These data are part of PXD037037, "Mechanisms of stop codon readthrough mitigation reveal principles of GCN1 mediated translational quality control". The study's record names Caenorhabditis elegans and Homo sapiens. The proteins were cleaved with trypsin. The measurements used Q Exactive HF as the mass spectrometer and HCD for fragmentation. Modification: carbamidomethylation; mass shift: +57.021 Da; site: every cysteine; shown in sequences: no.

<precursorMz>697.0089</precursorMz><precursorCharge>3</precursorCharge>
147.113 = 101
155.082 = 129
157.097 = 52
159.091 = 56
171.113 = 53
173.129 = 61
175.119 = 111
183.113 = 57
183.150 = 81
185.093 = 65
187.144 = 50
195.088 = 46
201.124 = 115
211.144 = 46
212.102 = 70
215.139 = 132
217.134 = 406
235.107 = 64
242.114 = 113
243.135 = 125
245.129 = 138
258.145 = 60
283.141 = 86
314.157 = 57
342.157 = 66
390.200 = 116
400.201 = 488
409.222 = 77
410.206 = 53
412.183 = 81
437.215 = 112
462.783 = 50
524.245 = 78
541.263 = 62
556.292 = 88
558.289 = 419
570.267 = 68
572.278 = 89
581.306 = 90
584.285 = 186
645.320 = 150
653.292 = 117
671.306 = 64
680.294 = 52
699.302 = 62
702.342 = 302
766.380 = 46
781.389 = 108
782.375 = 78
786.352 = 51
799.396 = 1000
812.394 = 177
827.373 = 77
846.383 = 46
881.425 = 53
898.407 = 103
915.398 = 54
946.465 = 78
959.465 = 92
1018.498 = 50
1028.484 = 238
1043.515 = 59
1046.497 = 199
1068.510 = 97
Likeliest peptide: LEGHFLDFSPFPGSPANEK
Est. probability: 0.99
Precursor error: +4.6 ppm
Explained intensity: 78%
Backbone bonds with an ion: 13 of 18
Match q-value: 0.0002
Precursor neutral mass: 2088.005 Da
Order not fixed by the main ion series: L1-E2, G3-H4, L6-D7, P15-A16, N17-E18
What each peak is:
* 147.11 = y1
* 390.20 = y3
* 558.29 = y5
* 645.32 = y6
* 702.34 = y7
* 799.40 = y8
* 400.20 = y8 2+
* 946.47 = y9
* 1043.52 = y10
* 243.14 = b2
* 437.22 = b4
* 584.29 = b5
* 812.39 = b7
* 959.47 = b8
* 1046.50 = b9
* 572.28 = b10 2+
* 258.15 = y2-H2O
* 541.26 = y5-NH3
* 314.16 = y6-H2O 2+
* 781.39 = y8-H2O
* 782.38 = y8-NH3
* 1028.48 = b9-H2O
* 215.14 = a2
* 409.22 = a4
* 556.29 = a5
* 1018.50 = a9
* 155.08 = int(PG)
* 157.10 = int(SP-CO)
* 185.09 = int(SP)
* 195.09 = int(GH)
* 217.13 = int(PF-CO)
* 235.11 = int(FS)
* 242.11 = int(PGS)
* 245.13 = int(PF)
* 283.14 = int(PAN)
* 342.16 = int(GHF)
* 410.21 = int(PGSPA)
* 412.18 = int(PANE)
* 524.25 = int(PGSPAN)